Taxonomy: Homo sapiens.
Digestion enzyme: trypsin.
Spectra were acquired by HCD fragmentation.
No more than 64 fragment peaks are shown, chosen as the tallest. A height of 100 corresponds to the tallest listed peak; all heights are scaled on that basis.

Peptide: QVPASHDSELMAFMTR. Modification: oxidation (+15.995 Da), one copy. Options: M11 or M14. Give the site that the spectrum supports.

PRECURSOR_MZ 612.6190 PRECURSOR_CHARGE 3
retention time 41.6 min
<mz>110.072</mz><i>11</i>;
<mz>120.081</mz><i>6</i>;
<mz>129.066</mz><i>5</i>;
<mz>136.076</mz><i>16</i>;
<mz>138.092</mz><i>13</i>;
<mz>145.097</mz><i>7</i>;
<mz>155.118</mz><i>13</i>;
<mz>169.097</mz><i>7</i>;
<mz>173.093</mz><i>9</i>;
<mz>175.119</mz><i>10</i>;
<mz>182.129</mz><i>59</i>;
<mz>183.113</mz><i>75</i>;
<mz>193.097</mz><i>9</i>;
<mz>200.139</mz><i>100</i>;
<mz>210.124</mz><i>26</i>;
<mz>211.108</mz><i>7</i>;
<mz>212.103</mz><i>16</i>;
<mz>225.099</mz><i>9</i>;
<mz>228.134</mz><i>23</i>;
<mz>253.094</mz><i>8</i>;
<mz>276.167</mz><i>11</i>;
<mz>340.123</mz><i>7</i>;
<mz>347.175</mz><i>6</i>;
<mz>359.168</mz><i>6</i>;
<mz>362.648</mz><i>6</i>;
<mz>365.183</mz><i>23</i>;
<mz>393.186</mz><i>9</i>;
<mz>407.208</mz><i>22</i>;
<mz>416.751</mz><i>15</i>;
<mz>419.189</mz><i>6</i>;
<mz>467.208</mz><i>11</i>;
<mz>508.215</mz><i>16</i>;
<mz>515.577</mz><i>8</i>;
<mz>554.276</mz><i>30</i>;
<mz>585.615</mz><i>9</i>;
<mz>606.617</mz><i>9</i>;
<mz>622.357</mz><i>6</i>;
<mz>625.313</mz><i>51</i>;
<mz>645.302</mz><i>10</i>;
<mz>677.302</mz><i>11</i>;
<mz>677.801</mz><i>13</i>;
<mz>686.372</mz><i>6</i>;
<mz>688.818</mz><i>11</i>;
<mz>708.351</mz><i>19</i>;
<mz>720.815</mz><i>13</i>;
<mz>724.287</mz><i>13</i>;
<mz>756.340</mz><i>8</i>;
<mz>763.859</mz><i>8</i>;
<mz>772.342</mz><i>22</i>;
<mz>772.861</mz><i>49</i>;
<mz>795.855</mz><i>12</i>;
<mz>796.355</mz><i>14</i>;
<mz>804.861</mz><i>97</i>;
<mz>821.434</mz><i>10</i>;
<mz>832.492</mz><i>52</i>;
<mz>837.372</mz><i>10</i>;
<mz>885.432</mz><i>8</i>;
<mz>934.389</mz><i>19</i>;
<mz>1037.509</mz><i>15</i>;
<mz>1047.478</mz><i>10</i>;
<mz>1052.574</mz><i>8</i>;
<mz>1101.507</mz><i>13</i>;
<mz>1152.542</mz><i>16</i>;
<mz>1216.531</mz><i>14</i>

Supporting ion data: y3+ at 407.208, y4+ at 554.276 and y5+ at 625.313. Fit: M11, not M14. It sits on M11: QVPASHDSELM[Oxidation]AFMTR.

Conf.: firm, 99%
Identified fragments: 175.119 [y1+ +R], 276.167 [y2+ +T], 407.208 [y3+ +M], 554.276 [y4+ +F], 625.313 [y5+ +A], 772.342 [y6+ +M[Oxidation]], 885.432 [y7+ +L], 1101.507 [y9+ +SE], 1216.531 [y10+ +D], 677.302 [y11++ +H], 720.815 [y12++ +S], 756.340 [y13++ +A], 804.861 [y14++ +P], 228.134 [b2+ +QV], 708.351 [y6-CH4SO+], 821.434 [y7-CH4SO+], 1037.509 [y9-CH4SO+], 1152.542 [y10-CH4SO+], 645.302 [y11-CH4SO++], 688.818 [y12-CH4SO++], 772.861 [y14-CH4SO++], 795.855 [y14-H2O++], 796.355 [y14-NH3++], 210.124 [b2-H2O+], 211.108 [b2-NH3+], 359.168 [b7-H2O++], 934.389 [b9-NH3+], 467.208 [b9-H2O++], 1047.478 [b10-NH3+], 200.139 [a2+], 606.617 [prec-H2O+++], 169.097 [int. PA], 225.099 [int. SH], 253.094 [int. HD], 340.123 [int. SHD], 393.186 [int. PASH], 508.215 [int. PASHD], 110.072 [imm. H], 120.081 [imm. F], 677.801 [y11++ iso1]